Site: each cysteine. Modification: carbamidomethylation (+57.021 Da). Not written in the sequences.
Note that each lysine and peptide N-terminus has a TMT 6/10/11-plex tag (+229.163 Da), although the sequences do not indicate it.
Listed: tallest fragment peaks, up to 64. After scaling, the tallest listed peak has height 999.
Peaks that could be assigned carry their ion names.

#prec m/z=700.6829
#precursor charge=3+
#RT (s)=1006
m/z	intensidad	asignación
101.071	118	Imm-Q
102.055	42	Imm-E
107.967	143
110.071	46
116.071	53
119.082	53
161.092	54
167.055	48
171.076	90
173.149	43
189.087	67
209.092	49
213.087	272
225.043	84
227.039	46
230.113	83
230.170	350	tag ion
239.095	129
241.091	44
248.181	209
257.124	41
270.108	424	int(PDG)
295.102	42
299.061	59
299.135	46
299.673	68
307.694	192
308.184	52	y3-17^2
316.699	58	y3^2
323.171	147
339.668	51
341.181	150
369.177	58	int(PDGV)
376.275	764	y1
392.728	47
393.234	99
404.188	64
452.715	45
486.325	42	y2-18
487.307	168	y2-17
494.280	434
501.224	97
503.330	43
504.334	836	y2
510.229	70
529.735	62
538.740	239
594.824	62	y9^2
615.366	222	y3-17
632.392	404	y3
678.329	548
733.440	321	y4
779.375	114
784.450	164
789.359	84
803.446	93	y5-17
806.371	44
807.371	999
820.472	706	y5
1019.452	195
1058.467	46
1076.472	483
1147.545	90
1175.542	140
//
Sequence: GYMSDEPDGVSTQQK (confidence 0.90)
Elemental formula: C83[13C]8H144N20[15N]2O32S; Theoretical neutral mass: 2099.0247 Da; Share of listed intensity explained: 42%; Specificity: one end was not made by the enzyme

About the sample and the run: Sample source (organism): Eriocheir sinensis. The sample: material: androgenic gland. Enzyme used for proteolysis: trypsin. Acquisition: HCD on Q Exactive HF.